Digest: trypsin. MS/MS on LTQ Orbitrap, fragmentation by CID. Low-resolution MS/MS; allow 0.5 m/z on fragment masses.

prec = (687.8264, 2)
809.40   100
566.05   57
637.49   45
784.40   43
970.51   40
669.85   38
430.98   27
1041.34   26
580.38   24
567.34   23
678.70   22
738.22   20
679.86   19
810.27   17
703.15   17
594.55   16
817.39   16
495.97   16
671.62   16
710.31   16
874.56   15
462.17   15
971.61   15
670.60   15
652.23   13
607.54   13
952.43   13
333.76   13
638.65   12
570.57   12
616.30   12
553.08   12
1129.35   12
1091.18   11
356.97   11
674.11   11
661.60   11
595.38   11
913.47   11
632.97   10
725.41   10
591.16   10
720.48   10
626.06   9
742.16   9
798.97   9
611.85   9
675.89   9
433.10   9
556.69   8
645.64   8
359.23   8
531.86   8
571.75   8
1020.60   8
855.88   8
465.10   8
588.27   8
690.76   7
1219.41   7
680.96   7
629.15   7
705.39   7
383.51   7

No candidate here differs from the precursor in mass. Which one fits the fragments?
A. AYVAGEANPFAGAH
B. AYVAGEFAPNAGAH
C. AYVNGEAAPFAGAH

Answer: B
b and y ions with a match: 13 for A, 16 for B and 9 for C.

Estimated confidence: 0.99
Identified fragments:
566.05 y6
637.49 y7 +A
784.40 y8 +F
913.47 y9 +E
970.51 y10 +G
1041.34 y11 +A
462.17 b5
591.16 b6 +E
738.22 b7 +F
809.40 b8 +A
1020.60 b10 +PN
1219.41 b13 +AGA
952.43 y10-H2O
678.70 precursor-H2O 2+
638.65 y7 iso1
810.27 b8 iso1
971.61 y10 iso1